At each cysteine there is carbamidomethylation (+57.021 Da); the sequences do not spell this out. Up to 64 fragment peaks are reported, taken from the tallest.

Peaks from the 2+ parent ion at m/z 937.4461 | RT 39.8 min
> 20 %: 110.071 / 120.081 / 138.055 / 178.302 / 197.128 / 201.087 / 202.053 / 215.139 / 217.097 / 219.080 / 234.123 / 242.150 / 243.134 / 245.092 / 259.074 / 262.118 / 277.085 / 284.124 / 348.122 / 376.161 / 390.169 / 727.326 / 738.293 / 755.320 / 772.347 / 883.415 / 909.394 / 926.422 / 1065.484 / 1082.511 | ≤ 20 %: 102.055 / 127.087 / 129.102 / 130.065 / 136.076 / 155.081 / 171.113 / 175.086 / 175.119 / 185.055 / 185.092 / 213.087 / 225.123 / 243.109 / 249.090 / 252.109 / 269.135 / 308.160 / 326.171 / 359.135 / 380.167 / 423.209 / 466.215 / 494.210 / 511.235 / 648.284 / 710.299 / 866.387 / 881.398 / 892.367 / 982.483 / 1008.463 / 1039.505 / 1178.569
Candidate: NFNQGGHK(+43.01)VGLAM(+15.99)ELEA
Confidence: outside chance
Other possibilities: none close
Measured neutral mass: 1872.878 Da
Ions assigned: 102.055 = Imm-E, 110.071 = Imm-H, 120.081 = Imm-F, 201.087 = y2-H2O+, 234.123 = a2+, 242.150 = internal-GLA, 243.109 = internal-QGG, 245.092 = b2-NH3+, 252.109 = internal-GGH, 262.118 = b2+, 348.122 = internal-AM(+15.99)E, 359.135 = b3-NH3+, 376.161 = b3+, 380.167 = internal-QGGH, 390.169 = internal-M(+15.99)EL, 423.209 = internal-GGHK(+43.01), 727.326 = a7+, 738.293 = b7-NH3+, 755.320 = b7+, 909.394 = b8-NH3+, 926.422 = b8+, 1008.463 = b9-NH3+, 1065.484 = b10-NH3+, 1082.511 = b10+, 1178.569 = b11-NH3+

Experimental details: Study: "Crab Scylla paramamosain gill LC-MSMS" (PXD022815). Sample from Scylla paramamosain. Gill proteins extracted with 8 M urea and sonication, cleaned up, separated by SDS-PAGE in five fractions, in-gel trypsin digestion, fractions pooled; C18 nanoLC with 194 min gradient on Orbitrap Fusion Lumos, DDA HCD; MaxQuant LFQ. Proteolysis was carried out with trypsin. MS/MS on Orbitrap Fusion Lumos, fragmentation by HCD.